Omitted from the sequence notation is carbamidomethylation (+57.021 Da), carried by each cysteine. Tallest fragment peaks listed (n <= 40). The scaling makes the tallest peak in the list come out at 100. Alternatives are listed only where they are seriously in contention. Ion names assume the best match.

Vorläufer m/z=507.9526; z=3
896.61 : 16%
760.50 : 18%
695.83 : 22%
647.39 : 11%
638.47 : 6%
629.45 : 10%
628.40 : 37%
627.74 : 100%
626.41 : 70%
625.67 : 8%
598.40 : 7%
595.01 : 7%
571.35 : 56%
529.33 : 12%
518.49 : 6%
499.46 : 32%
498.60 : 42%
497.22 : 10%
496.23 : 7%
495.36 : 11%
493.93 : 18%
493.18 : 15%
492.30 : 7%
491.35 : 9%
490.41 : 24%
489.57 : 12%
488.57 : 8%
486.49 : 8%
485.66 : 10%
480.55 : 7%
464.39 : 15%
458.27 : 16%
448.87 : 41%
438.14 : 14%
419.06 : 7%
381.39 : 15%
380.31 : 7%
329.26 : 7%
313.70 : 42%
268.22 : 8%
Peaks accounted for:
329.26: y3 +GSR(+10.01)
458.27: y4 +E
529.33: y5 +A
626.41: y6 +P
313.70: y6^2
438.14: y8^2 +LK(+8.01)
571.35: y10^2 +HE
627.74: y11^2 +L
419.06: y11^3
695.83: y12^2 +K(+8.01)
464.39: y12^3
268.22: b2 +MK(+8.01)
518.49: b4 +LH
647.39: b5 +E
760.50: b6 +L
896.61: b7 +K(+8.01)
448.87: b7^2
497.22: b8^2 +P
493.93: y9-H2O^2
488.57: b8-H2O^2
490.41: a4
Proposed peptide: MK(+8.01)LHELK(+8.01)PAEGSR(+10.01)
Probability: 99%
Theoretical neutral mass: 1520.8343 Da
Precursor mass error: +1.1 ppm
Bonds covered: 10 of 12
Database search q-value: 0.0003
Species: Staphylococcus aureus
Order not shown by the fragments: G11-R13

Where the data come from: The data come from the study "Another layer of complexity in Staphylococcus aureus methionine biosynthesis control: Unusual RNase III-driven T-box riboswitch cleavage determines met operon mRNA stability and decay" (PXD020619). Source species: Staphylococcus aureus subsp. aureus str. Newman. Protein digestion was performed with trypsin. How were the ions fragmented? By CID. Fragments were measured at unit resolution, so match them within 0.5 m/z.